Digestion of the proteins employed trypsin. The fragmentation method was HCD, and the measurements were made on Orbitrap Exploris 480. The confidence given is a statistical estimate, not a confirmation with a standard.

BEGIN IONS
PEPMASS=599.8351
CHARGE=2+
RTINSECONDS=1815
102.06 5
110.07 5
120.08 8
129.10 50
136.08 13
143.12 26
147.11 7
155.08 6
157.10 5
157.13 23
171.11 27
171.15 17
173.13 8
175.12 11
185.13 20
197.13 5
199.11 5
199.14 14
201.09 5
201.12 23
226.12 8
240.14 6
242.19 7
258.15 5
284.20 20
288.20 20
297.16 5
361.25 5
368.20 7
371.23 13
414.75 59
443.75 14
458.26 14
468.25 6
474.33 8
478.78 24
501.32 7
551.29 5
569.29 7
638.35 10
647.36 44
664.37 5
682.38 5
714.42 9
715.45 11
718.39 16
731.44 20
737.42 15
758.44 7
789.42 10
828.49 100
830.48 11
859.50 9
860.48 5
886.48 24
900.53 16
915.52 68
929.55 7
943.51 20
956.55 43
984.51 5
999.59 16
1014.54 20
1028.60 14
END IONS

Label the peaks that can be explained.
647.36 is y5 | 886.48 is y8 | 157.13 is a2 | 1014.54 is y10 | 185.13 is b2 | 288.20 is y2 | 943.51 is y9 | 718.39 is y6 | 443.75 is y8^2 | 175.12 is y1 | 120.08 is immonium F | 226.12 is int AGP | 240.14 is int PAA | 297.16 is int AGPA

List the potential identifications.
ALAGPAAPFDIR
Match confidence: 0.99
Competing matches: none found

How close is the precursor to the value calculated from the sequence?
Calculated m/z: 599.8326; error: +4.2 ppm.

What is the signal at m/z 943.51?
The peak at m/z 943.51 comes from y9, that is, the last 9 residues (GPAAPFDIR), charge 1+.

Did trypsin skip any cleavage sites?
Missed sites: 0.